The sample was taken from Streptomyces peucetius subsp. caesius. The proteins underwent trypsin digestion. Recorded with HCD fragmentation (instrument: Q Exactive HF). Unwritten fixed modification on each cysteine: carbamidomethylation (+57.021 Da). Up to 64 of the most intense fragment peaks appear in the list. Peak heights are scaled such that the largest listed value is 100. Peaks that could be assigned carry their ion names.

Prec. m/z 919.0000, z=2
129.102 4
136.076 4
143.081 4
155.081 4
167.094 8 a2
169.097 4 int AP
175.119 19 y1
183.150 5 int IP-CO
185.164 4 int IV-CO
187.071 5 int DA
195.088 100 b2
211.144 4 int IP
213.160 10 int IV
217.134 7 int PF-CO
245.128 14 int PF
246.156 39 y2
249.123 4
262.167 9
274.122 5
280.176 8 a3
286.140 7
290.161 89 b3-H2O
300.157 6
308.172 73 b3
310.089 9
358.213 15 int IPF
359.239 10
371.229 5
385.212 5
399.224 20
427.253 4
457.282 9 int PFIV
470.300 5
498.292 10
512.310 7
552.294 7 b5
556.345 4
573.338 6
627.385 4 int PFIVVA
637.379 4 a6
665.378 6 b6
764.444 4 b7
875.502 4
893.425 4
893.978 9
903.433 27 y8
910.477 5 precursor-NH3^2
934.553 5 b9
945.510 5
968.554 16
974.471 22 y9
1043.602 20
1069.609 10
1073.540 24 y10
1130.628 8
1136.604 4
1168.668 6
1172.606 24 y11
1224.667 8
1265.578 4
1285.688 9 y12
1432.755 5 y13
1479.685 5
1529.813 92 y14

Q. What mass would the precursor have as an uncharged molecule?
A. The m/z less the proton mass (1.00728), all multiplied by 2, is 1835.985 Da.

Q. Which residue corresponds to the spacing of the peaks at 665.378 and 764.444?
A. The gap amounts to 99.066; the matching residue is valine (V) at residue mass 99.068.

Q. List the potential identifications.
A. HGIPFIVVAPASTWDAR
ID confidence: 0.90

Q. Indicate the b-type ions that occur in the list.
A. b2, b3, b5, b6, b7 and b9.

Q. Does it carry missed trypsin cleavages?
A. None.

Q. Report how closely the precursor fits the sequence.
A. The m/z should be 918.9914 in theory, so the error is +9.4 ppm.

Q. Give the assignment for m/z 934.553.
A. The ion b9 accounts for m/z 934.553: the first 9 residues (HGIPFIVVA), charge 1+.